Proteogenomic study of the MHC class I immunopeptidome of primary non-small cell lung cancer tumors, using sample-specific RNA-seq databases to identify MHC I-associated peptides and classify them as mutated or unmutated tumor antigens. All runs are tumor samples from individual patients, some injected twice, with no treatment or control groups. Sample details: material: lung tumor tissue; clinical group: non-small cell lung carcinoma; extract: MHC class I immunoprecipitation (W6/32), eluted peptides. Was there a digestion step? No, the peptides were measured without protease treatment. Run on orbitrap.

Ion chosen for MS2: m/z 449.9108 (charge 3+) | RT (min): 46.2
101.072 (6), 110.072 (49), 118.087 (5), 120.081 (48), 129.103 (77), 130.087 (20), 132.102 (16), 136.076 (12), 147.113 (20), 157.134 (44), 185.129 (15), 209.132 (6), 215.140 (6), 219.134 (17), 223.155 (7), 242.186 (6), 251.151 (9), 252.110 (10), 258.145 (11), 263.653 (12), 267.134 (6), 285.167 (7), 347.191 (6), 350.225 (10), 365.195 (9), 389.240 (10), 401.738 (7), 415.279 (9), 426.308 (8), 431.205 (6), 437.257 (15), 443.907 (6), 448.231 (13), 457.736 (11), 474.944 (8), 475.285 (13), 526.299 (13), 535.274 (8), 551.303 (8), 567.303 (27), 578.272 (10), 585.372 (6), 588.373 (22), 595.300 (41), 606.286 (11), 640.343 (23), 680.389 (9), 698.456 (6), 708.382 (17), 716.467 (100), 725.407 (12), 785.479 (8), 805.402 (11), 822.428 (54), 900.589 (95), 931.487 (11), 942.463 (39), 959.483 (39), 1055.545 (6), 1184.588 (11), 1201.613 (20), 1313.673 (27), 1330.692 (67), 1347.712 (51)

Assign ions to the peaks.
147.113 (y1 +K) | 389.240 (y3 +IE) | 526.299 (y4 +H) | 263.653 (y4^2+) | 640.343 (y5 +N) | 285.167 (b2 +QR) | 448.231 (b3 +Y) | 595.300 (b4 +F) | 708.382 (b5 +L) | 822.428 (b6 +N) | 959.483 (b7 +H) | 1201.613 (b9 +IE) | 129.103 (y1-18) | 130.087 (y1-17) | 258.145 (y2-18) | 431.205 (b3-17) | 578.272 (b4-17) | 805.402 (b6-17) | 942.463 (b7-17) | 1055.545 (b8-17) | 1184.588 (b9-17) | 101.072 (a1) | 567.303 (a4) | 680.389 (a5) | 931.487 (a7) | 443.907 (p-18^3+) | 1347.712 (p) | 365.195 (int. LNH) | 110.072 (Imm-H) | 120.081 (Imm-F) | 136.076 (Imm-Y)

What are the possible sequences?
QRYFLNHIEK [99%]

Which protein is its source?
WW domain-containing transcription regulator protein 1 (WWTR1, Q9GZV5), residues 139 to 148.

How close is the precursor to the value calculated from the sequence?
+0.8 ppm, based on a calculated m/z of 449.9104.

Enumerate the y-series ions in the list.
y1, y3, y4 and y5.